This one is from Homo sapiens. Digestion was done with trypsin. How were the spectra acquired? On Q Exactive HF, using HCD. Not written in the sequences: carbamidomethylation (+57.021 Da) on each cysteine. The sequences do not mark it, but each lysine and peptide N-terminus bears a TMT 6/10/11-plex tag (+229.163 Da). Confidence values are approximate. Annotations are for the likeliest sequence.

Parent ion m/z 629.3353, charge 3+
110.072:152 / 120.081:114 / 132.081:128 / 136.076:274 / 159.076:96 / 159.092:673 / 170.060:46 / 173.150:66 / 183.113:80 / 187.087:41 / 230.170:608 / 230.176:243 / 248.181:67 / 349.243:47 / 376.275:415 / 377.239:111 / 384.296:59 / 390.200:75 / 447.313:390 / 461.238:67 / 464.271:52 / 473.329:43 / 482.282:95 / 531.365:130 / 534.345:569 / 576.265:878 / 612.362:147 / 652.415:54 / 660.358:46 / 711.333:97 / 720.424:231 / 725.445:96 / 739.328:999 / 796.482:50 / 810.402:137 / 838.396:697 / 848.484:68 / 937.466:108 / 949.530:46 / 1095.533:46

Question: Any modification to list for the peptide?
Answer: No, none to report.

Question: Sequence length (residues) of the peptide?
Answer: The peptide is 13 residues long.

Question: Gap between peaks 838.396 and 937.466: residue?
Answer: With a residue mass of 99.068, valine (V) matches the gap of 99.070.

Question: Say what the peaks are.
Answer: 376.28 (y1+), 447.31 (y2+), 534.35 (y3+), 720.42 (y4+), 848.48 (y6+), 949.53 (y7+), 390.20 (b1+), 461.24 (b2+), 576.27 (b3+), 739.33 (b4+), 838.40 (b5+), 937.47 (b6+), 1095.53 (b8+), 711.33 (a4+), 810.40 (a5+), 159.08 (internal TG), 136.08 (immonium Y), 159.09 (immonium W), 230.17 (tag ion)

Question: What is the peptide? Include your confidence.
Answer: CADYVVTGAWSAK - 0.99

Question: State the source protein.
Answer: Phosphoserine aminotransferase (PSAT1, Q9Y617), residues 98 to 110.

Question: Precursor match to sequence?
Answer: Calculation gives m/z 629.3343, hence an error of +1.6 ppm.

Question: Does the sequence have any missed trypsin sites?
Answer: No missed sites.